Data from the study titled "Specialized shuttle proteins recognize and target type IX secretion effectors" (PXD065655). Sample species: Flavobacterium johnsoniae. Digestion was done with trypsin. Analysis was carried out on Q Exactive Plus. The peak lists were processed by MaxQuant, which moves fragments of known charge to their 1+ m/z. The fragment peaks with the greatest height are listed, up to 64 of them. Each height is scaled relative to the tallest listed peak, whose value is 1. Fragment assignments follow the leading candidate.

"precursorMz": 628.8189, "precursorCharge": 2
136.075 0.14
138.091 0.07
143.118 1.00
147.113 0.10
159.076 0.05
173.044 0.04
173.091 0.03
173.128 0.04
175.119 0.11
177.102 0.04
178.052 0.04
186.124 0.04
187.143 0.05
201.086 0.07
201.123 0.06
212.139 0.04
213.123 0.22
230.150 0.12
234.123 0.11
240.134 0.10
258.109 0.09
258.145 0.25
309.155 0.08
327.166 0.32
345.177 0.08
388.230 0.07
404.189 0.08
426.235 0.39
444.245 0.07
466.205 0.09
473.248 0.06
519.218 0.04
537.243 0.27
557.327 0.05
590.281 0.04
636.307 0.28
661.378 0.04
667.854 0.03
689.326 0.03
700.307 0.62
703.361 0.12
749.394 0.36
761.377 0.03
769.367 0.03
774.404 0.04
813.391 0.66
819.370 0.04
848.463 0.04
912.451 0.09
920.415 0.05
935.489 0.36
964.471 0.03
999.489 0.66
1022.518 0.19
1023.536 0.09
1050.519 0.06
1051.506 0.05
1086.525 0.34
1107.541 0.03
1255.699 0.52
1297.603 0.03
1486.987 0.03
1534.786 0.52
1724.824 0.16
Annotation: y1 +R 175.119, y4 +SM(+15.99)G 466.205, y5 +A 537.243, y6 +Y 700.307, y7 +L 813.391, y8 +V 912.451, y9 +S 999.489, y10 +S 1086.525, b2 +(+57.02)-LS 258.145, b3 +S 345.177, b4 +V 444.245, b5 +L 557.327, y5-CH4SO 473.248, y6-CH4SO 636.307, y7-CH4SO 749.394, y8-CH4SO 848.463, y9-CH4SO 935.489, y10-CH4SO 1022.518, b2-H2O 240.134, b3-H2O 327.166, b4-H2O 426.235, a1 143.118, a2 230.150, int(AS) 159.076, imm. Y 136.075
First choice: (+57.02)-LSSVLYASM(+15.99)GR
Reliability: 0.80
Observed mass: 1255.623 Da